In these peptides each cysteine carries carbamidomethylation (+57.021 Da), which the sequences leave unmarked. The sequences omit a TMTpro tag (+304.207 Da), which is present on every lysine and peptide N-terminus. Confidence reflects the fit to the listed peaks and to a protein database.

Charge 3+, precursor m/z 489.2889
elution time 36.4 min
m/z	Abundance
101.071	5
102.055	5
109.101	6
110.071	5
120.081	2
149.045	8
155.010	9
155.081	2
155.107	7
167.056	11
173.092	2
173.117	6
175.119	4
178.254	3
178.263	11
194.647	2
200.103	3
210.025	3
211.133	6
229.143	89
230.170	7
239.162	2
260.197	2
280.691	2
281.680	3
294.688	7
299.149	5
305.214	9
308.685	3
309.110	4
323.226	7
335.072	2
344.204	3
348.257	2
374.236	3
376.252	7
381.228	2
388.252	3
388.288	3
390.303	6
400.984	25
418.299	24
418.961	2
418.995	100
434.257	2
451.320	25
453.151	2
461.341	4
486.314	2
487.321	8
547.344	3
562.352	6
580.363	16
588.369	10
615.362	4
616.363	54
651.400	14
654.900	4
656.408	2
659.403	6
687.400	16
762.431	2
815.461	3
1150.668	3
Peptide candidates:
* S(-18.01)LEAQAEK: 80%
* SLE(-18.01)AQAEK: 10%
Positional isomers that this scan does not fully resolve.
Measured neutral mass: 1464.845 Da
Interpreted peaks for the leading candidate: immonium Q = 101.071, immonium E = 102.055, y2-18^2 = 281.680, cleaved tag = 305.214, b1 = 374.236, y4-18^2 = 381.228, y1 = 451.320, b2 = 487.321, y2-18 = 562.352, y2 = 580.363, a3 = 588.369, b3 = 616.363, y3 = 651.400, a4 = 659.403, b4 = 687.400, y4-17 = 762.431, b5 = 815.461

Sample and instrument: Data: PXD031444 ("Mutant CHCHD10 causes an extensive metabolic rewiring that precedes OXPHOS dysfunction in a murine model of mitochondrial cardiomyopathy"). This one is from Mus musculus. Protease for the digest: trypsin. Which instrument and fragmentation? Orbitrap Fusion Lumos and HCD.